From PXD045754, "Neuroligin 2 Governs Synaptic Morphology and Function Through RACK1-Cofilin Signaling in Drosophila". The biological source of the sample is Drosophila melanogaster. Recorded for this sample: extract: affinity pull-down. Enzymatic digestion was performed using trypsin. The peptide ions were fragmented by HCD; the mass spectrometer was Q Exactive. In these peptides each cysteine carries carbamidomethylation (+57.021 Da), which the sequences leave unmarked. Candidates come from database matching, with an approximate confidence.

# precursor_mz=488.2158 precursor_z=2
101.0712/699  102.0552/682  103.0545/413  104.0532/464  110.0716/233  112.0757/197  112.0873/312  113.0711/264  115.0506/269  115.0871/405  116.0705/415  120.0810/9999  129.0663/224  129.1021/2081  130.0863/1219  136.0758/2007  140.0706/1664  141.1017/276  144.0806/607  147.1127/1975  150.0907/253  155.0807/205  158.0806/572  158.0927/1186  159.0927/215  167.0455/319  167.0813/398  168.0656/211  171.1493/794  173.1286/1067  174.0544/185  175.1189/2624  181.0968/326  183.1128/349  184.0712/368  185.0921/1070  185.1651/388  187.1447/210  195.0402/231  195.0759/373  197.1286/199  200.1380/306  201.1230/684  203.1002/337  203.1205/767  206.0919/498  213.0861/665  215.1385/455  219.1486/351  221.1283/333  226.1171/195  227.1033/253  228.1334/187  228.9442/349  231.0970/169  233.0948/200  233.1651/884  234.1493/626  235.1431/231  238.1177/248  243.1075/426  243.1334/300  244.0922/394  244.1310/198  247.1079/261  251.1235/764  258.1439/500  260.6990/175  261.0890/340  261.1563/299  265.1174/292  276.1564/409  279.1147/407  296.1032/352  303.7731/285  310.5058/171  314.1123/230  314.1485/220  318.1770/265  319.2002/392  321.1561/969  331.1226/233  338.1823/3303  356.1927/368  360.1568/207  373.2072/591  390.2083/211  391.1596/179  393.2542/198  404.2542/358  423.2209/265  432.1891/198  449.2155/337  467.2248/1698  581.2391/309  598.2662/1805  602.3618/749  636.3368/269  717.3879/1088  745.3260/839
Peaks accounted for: a_1 (102.06) | immonium M (104.05) | immonium R-NH3 (112.09) | immonium F (120.08) | immonium Y (136.08) | y_1-NH3 (158.09) | y_1 (175.12) | a_2 (203.10) | b_2-H2O (213.09) | b_2 (231.10) | internal ME-CO (233.09) | internal FM-CO (251.12) | internal ME (261.09) | internal FM (279.11) | y_2-NH3 (321.16) | y_2 (338.18) | b_3-H2O (360.16) | y_3-H2O (449.22) | y_3 (467.22) | y_4-NH3 (581.24) | y_4 (598.27) | y_5 (745.33)
Sequence: ETFMEYR (0.95)
PTMs: none; Monoisotopic mass: 974.4168 Da; Bond coverage: 5 of 6; Protein's organism: Drosophila melanogaster; Observed mass: 974.417 Da